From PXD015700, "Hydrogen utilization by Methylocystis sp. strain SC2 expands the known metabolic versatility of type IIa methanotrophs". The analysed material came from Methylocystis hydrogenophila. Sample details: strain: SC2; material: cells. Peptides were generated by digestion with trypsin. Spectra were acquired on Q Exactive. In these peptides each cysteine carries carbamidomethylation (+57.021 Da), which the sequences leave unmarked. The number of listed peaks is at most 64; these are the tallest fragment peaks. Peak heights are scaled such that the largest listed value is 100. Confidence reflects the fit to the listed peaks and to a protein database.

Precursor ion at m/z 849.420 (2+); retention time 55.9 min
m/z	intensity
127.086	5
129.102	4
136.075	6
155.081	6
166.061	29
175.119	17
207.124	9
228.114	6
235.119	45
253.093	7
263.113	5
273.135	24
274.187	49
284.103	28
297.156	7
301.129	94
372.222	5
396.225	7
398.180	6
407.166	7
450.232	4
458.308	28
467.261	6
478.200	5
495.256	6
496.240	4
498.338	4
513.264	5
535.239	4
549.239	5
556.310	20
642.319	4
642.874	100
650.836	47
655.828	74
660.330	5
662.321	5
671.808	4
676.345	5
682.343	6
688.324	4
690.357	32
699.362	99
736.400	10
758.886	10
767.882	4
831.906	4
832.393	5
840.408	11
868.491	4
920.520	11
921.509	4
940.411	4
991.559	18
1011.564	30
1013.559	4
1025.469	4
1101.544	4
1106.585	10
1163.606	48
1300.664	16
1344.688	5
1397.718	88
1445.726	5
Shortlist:
  YHPHGDAAIYDALVR [secure]
Chemical formula: C77H112N22O22
Theoretical neutral mass: 1696.8322 Da
Cleavages seen: 10 of 14
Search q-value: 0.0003
Residues the ladder does not order: Y1-H2, A8-I9, Y10-D11, A12-L13
Ions assigned: 136.075 imm. Y, 175.119 y1, 207.124 int(HP-CO), 235.119 int(HP), 273.135 a2, 274.187 y2, 301.129 b2, 398.180 b3, 407.166 int(PHGD), 458.308 y4, 535.239 b4, 549.239 int(PHGDAA), 556.310 y5-NH3, 642.319 y12-NH3²⁺, 650.836 y12²⁺, 690.357 y13-H2O²⁺, 699.362 y13²⁺, 736.400 y6, 758.886 y14-H2O²⁺, 920.520 y8, 991.559 y9, 1106.585 y10, 1163.606 y11, 1300.664 y12, 1397.718 y13